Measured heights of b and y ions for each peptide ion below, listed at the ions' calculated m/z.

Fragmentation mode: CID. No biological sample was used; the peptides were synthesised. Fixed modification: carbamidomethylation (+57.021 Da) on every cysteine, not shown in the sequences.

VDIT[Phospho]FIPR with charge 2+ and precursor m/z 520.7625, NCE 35
175.119	90	y_1
215.103	60	b_2
272.172	789	y_2
328.187	50	b_3
385.256	400	y_3
413.715	260	y_6(2+)
471.228	999	y_7(2+)
509.201	40	b_4
532.324	170	y_4
656.269	110	b_5
713.338	160	y_5
769.353	180	b_6
826.422	130	y_6
866.406	40	b_7
941.449	40	y_7

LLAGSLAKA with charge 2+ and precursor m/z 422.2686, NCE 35
201.639	20	y_4(2+)
218.150	30	y_2
227.175	360	b_2
289.187	80	y_3
298.213	60	b_3
309.184	20	y_7(2+)
355.234	20	b_4
365.727	40	y_8(2+)
377.745	160	b_8(2+)
402.271	140	y_4
442.266	100	b_5
489.303	30	y_5
546.325	130	y_6
555.350	20	b_6
617.362	999	y_7
626.387	60	b_7
730.446	40	y_8
754.482	30	b_8

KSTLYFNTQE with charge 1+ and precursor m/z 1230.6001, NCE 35
377.167	10	y_3
430.266	40	b_4
491.210	60	y_4
593.329	250	b_5
638.278	80	y_5
740.398	549	b_6
801.341	210	y_6
854.441	370	b_7
914.425	70	y_7
955.488	440	b_8
1015.473	50	y_8
1083.547	999	b_9
1102.505	100	y_9

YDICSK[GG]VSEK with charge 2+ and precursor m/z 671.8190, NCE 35
276.155	30	y_2
279.098	160	b_2
363.187	330	y_3
392.182	100	b_3
462.256	230	y_4
476.232	140	y_7(2+)
490.729	10	b_7(2+)
532.774	999	y_8(2+)
534.245	20	b_8(2+)
552.212	80	b_4
590.287	170	y_9(2+)
639.244	50	b_5
704.394	170	y_5
791.426	639	y_6
881.382	90	b_6
951.456	709	y_7
980.451	270	b_7
1064.541	190	y_8
1067.483	50	b_8
1179.567	40	y_9
1196.525	90	b_9

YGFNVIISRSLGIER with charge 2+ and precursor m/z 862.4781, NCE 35
304.162	49	y_2
368.160	49	b_3
417.246	49	y_3
474.267	146	y_4
482.203	146	b_4
515.804	49	y_9(2+)
569.306	49	b_10(2+)
572.346	73	y_10(2+)
581.272	195	b_5
587.351	171	y_5
621.880	122	y_11(2+)
625.848	49	b_11(2+)
674.383	512	y_6
678.902	146	y_12(2+)
694.356	146	b_6
710.901	49	b_13(2+)
752.436	146	y_13(2+)
775.422	73	b_14(2+)
780.946	97	y_14(2+)
807.440	122	b_7
830.484	609	y_7
894.472	73	b_8
917.516	97	y_8
1030.600	122	y_9
1050.573	219	b_9
1137.605	122	b_10
1143.684	122	y_10
1250.689	219	b_11
1307.711	122	b_12
1420.795	219	b_13
1503.864	24	y_13
1549.837	999	b_14

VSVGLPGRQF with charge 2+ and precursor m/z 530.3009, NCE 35
166.086	10	y_1
187.108	10	b_2
294.145	10	y_2
302.664	20	y_5(2+)
343.198	20	b_4
437.251	110	y_8(2+)
447.761	60	b_9(2+)
456.282	300	b_5
480.767	20	y_9(2+)
507.267	30	y_4
553.334	10	b_6
604.320	999	y_5
717.404	40	y_6
766.457	20	b_8
774.426	130	y_7
873.494	30	y_8
894.516	20	b_9

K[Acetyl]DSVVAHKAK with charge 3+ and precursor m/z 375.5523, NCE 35
143.574	170	b_2(2+)
147.113	150	y_1
187.090	70	b_3(2+)
218.150	90	y_2
236.624	60	b_4(2+)
242.156	290	y_4(2+)
277.674	320	y_5(2+)
286.140	649	b_2
321.676	60	b_6(2+)
327.208	400	y_6(2+)
346.245	340	y_3
373.172	40	b_3
390.206	130	b_7(2+)
420.259	729	y_8(2+)
454.253	699	b_8(2+)
472.240	310	b_4
477.772	999	y_9(2+)
483.304	589	y_4
489.772	430	b_9(2+)
554.341	509	y_5
571.309	370	b_5
642.346	60	b_6
653.409	90	y_6